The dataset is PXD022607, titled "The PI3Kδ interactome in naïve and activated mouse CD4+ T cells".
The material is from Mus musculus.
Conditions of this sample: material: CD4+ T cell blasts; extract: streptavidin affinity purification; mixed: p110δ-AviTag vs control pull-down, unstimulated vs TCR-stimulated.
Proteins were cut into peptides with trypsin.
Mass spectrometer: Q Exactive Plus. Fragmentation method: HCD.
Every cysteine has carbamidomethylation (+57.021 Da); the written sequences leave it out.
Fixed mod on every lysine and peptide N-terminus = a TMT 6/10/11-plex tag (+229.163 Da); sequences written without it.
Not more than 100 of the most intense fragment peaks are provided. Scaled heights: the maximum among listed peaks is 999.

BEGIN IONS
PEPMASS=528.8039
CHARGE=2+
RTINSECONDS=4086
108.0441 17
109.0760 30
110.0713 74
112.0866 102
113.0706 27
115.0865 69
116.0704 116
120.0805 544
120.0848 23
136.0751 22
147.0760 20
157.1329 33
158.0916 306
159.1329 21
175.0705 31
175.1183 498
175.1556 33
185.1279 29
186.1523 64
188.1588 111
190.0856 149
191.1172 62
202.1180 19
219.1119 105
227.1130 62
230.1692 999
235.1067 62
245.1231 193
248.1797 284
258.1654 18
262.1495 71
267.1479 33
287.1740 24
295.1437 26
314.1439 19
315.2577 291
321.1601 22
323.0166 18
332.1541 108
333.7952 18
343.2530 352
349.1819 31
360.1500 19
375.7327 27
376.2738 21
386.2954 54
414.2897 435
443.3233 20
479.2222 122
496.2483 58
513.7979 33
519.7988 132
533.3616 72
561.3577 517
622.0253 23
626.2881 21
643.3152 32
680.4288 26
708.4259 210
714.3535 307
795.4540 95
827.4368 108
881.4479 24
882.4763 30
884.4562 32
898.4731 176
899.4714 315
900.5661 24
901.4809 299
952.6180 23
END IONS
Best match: IAFFSSR, 99%
Mods: only the fixed ones | Chemical formula: C47[13C]4H78N11[15N]O12 | Theoretical neutral mass: 1055.5967 Da | Mass error: -3.2 ppm | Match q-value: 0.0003 | From protein: Histone-lysine N-methyltransferase EHMT2 (Ehmt2, Q9Z148) | Protein positions: 1189-1195 | Measured neutral mass: 1055.593 Da
Assigned peaks: 112.09 is imm. R-NH3, 120.08 is imm. F, 147.08 is internal SS-CO, 158.09 is y1-NH3, 175.07 is internal SS, 175.12 is y1, 191.12 is internal AF-CO, 219.11 is internal AF, 230.17 is intact tag, 235.11 is internal FS, 245.12 is y2-NH3, 262.15 is y2, 267.15 is internal FF-CO, 295.14 is internal FF, 315.26 is a1, 332.15 is y3-NH3, 343.25 is b1, 349.18 is y3, 386.30 is a2, 414.29 is b2, 479.22 is y4-NH3, 496.25 is y4, 519.80 is precursor-H2O++, 533.36 is a3, 561.36 is b3, 626.29 is y5-NH3, 643.32 is y5, 680.43 is a4, 708.43 is b4, 714.35 is y6, 795.45 is b5